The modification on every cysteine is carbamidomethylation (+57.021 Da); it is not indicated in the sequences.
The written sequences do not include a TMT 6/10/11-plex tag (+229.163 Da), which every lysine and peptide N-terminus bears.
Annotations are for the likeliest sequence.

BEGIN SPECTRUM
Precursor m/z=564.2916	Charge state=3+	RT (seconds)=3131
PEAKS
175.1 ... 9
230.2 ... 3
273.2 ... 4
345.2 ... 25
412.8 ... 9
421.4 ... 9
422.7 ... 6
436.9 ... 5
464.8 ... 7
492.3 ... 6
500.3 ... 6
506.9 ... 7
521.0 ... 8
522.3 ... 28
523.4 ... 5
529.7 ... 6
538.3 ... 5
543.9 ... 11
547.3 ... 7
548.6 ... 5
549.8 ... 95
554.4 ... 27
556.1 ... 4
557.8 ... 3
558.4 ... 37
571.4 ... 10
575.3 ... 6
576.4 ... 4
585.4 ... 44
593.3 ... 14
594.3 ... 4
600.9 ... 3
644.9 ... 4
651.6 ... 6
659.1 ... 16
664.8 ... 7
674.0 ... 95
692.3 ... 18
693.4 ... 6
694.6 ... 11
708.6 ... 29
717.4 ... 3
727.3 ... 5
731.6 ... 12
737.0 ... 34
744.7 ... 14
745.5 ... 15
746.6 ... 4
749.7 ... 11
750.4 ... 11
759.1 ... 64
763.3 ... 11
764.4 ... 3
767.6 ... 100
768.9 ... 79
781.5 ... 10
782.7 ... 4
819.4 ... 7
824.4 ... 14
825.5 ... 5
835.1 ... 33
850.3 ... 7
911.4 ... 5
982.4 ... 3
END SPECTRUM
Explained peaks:
mz,ion
175.1,y(1)
522.3,y(4)
421.4,y(7)²⁺
464.8,y(8)²⁺
500.3,y(9)²⁺
549.8,y(10)²⁺
674.0,y(12)²⁺
345.2,b(1)
492.3,b(2)
593.3,b(3)
692.3,b(4)
763.3,b(5)
850.3,b(6)
585.4,b(9)²⁺
659.1,b(10)²⁺
708.6,b(11)²⁺
759.1,b(12)²⁺
824.4,y(7)-NH3
575.3,b(3)-H2O
745.5,b(5)-H2O
558.4,precursor-H2O³⁺
523.4,y(4) iso1
594.3,b(3) iso1
693.4,b(4) iso1
746.6,b(5)-H2O iso1
764.4,b(5) iso1
825.5,y(7)-NH3 iso1
Candidate peptides:
1. DFTVASPAEFVTR and a sodium ion in place of a proton (+21.982 Da), position not fixed by the fragments (90%)
Observed mass: 1689.853 Da

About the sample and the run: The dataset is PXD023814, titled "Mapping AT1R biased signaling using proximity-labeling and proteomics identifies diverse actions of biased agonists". Sampled organism(s): Homo sapiens. Recorded for this sample: material: cells (streptavidin-enriched proximity-labeled proteins); genotype: doxycycline-inducible AT1R-APEX overexpression; extract: biotin-streptavidin enrichment; method: TMT multiplexed labeling, Orbitrap. Proteolysis was carried out with trypsin. Fragmentation: CID. MS2 resolution: low (0.5 m/z tolerance).